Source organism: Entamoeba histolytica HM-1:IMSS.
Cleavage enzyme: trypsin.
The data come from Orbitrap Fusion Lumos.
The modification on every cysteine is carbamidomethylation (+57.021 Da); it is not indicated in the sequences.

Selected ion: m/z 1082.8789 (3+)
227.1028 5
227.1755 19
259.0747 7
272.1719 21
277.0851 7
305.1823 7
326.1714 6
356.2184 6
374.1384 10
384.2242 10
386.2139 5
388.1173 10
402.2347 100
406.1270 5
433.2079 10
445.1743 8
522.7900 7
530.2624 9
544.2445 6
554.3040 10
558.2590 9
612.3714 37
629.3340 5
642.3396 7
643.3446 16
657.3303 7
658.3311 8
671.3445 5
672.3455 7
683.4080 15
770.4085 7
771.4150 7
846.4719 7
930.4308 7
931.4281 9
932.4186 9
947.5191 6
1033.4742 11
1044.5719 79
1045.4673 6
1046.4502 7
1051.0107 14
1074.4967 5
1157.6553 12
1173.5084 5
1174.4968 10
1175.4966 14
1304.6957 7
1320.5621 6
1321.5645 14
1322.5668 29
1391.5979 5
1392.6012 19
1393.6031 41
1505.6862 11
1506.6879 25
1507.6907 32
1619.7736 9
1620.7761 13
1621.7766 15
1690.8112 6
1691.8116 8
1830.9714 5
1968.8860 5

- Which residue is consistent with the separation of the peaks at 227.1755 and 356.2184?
  Gap: 129.0429 | Match: glutamate (E) | Residue mass: 129.0426

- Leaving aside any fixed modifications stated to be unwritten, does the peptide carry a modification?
  Yes, the peptide has oxidation on M5 and oxidation on M18.

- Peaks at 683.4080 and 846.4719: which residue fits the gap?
  They sit 163.0639 apart, and that matches tyrosine (Y) (residue mass 163.0633).

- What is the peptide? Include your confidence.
  LLEEM(+15.99)ENGLQDKPSTLQM(+15.99)LPTYAPIPTGK
How sure: firm, 99%

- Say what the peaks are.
  305.1823 y3 +TGK, 402.2347 y4 +P, 612.3714 y6 +PI, 683.4080 y7 +A, 846.4719 y8 +Y, 947.5191 y9 +T, 1044.5719 y10 +P, 522.7900 y10 2+, 1157.6553 y11 +L, 1304.6957 y12 +M(+15.99), 1830.9714 y17, 227.1755 b2 +LL, 356.2184 b3 +E, 384.2242 y4-H2O, 388.1173 internal-EEM(+15.99)-H2O, 406.1270 internal-EEM(+15.99), 433.2079 internal-PTYA, 530.2624 internal-PTYAP, 643.3446 internal-PTYAPI

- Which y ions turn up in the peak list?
  y3, y4, y6, y7, y8, y9, y10, y11, y12 and y17.

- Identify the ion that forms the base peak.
  The peak at m/z 402.2347 comes from y4, that is, the last 4 residues (PTGK), charge 1+.

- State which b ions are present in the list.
  b2 and b3.